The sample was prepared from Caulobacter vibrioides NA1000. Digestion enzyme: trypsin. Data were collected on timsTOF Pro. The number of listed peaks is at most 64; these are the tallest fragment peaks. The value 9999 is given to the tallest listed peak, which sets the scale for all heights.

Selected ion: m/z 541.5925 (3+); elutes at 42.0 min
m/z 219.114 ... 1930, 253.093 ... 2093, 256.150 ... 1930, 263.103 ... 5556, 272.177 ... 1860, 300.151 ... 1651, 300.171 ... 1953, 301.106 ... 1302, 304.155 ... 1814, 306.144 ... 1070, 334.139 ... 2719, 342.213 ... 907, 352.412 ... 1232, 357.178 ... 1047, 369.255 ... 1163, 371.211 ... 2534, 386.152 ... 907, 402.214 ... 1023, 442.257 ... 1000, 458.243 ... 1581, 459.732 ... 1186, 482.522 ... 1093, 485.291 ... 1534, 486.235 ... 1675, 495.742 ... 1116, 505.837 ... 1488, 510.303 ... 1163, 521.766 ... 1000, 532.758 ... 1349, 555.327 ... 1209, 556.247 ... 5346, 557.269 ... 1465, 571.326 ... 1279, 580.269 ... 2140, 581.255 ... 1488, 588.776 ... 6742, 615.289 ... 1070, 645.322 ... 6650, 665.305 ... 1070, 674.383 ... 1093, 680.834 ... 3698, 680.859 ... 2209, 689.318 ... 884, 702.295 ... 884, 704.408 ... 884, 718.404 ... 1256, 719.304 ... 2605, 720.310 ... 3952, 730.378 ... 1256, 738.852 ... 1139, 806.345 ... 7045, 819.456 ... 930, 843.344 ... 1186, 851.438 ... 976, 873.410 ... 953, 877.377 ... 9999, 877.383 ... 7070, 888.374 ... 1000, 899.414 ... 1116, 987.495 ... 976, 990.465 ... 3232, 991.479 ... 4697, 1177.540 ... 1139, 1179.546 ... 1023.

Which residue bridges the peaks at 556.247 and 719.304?
A difference of 163.057 is observed; it matches tyrosine (Y), residue mass 163.063.

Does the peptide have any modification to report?
No modification to report.

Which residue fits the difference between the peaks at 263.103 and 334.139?
The observed gap, 71.036, agrees with the residue mass of alanine (A), 71.037.

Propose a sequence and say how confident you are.
1. FDALWLASYHDER	99%

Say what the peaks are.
{"y2": 304.155, "y4": 556.247, "y5": 719.304, "y6": 806.345, "y7": 877.383, "y8": 990.465, "y8²⁺": 495.742, "y9²⁺": 588.776, "y10²⁺": 645.322, "y11²⁺": 680.834, "b2": 263.103, "b3": 334.139, "y5-NH3": 702.295, "y9-NH3²⁺": 580.269, "b5-H2O": 615.289, "a3": 306.144, "int. HD": 253.093, "int. LW-CO": 272.177, "int. LW": 300.171, "int. ALW": 371.211, "int. WLAS": 458.243, "int. DALW": 486.235}

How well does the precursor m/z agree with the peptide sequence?
Against the calculated m/z of 541.5914, the error is +1.9 ppm.

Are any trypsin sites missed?
There are none.